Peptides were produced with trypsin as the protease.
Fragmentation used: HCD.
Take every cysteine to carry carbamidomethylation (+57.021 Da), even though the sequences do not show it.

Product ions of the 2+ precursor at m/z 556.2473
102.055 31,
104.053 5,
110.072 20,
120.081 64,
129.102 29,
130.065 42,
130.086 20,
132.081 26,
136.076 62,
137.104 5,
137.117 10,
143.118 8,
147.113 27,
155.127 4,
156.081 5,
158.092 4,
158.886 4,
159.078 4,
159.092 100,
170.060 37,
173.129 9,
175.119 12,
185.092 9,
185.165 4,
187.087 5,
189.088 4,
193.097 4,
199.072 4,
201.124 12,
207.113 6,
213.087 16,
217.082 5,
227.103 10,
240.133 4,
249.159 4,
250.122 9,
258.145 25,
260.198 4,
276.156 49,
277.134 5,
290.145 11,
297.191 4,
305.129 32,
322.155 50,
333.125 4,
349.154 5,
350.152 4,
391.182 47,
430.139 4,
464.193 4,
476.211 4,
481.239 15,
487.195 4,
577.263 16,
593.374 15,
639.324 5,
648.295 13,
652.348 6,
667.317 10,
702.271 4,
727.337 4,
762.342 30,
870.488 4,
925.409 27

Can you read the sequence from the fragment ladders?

For the precursor at m/z 556.2473 in charge state 2+, the neutral mass is 1110.480 Da.

y ions read from the C-terminal end; the starting point is water plus a proton (19.018):
y1 147.113: +128.095 = K
y2 276.156: +129.043 = E
y3 391.182: +115.026 = a mass that would fit D
y4 577.263: +186.081 = W
y5 648.295: +71.032 = A
y6 762.342: +114.047 = N
y7 925.409: +163.067 = Y
Remainder from the last y ion to MH+: 186.08 = W

b series, N-terminal end first, starting from the mass of a proton (1.007):
b2 350.152: +349.145 = a gap, perhaps W + Y
b3 464.193: +114.041 = N

What the steps support is WYNAW[115.026 Da]EK; they leave the rest open.

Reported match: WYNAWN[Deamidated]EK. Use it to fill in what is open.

115.026: N[Deamidated], 115.027 by calculation
Whole peptide: calculated 1110.477 Da, measured 1110.480.

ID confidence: secure, 99%
Ions assigned: 159.09: imm(W), 136.08: imm(Y), 322.16: a2+, 276.16: y2+, 391.18: y3+, 102.06: imm(E), 762.34: y6+, 129.10: y1-H2O+, 147.11: y1+, 925.41: y7+, 258.15: y2-H2O+, 130.09: y1-NH3+, 577.26: y4+, 648.30: y5+, 349.15: YNA internal, 487.20: NAWN[Deamidated] internal, 350.15: b2+, 464.19: b3+